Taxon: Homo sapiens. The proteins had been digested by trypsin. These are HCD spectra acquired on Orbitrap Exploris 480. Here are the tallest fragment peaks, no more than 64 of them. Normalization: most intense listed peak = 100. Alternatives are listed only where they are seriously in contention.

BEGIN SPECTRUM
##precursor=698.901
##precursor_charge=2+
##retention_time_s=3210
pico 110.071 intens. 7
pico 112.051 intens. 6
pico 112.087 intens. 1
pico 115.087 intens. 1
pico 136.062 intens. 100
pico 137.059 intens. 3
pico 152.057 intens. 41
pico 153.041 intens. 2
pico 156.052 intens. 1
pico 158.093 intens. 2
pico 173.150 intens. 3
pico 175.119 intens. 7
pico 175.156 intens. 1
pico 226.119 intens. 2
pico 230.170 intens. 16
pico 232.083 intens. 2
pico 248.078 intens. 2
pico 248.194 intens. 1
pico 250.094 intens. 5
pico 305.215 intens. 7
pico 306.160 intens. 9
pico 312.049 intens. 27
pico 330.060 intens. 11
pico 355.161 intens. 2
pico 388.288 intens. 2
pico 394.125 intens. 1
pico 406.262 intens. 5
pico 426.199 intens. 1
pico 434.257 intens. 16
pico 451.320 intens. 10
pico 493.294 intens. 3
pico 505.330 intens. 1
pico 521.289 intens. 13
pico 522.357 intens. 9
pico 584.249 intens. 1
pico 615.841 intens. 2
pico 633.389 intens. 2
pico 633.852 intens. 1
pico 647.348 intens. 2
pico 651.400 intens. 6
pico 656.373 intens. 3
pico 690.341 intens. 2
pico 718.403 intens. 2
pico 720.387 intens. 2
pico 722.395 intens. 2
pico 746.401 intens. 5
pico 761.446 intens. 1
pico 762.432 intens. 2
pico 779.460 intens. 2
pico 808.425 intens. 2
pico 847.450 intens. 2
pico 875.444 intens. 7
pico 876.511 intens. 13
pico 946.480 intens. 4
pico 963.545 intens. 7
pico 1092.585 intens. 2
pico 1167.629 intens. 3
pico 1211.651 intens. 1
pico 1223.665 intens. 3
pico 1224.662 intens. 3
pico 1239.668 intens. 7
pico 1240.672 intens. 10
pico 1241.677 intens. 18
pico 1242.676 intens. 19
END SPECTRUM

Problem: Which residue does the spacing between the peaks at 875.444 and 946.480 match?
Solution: Measured gap 71.036 versus residue mass 71.037: a match to alanine (A).

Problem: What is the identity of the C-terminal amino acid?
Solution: Lysine (K)

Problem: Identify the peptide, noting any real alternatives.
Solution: [+304.2071]-ESPQEAK[+304.2071] - 99%

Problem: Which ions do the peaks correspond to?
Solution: 451.32 -> y1 | 522.36 -> y2 | 651.40 -> y3 | 779.46 -> y4 | 876.51 -> y5 | 963.55 -> y6 | 434.26 -> b1 | 521.29 -> b2 | 746.40 -> b4 | 875.44 -> b5 | 946.48 -> b6 | 505.33 -> y2-NH3 | 633.39 -> y3-H2O | 761.45 -> y4-H2O | 762.43 -> y4-NH3 | 406.26 -> a1 | 493.29 -> a2 | 718.40 -> a4 | 847.45 -> a5 | 355.16 -> internal-PQE | 426.20 -> internal-PQEA | 305.22 -> whole tag

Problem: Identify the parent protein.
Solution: Myopalladin (MYPN, Q86TC9), residues 130 to 136.

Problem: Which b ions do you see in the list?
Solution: b1, b2, b4, b5 and b6.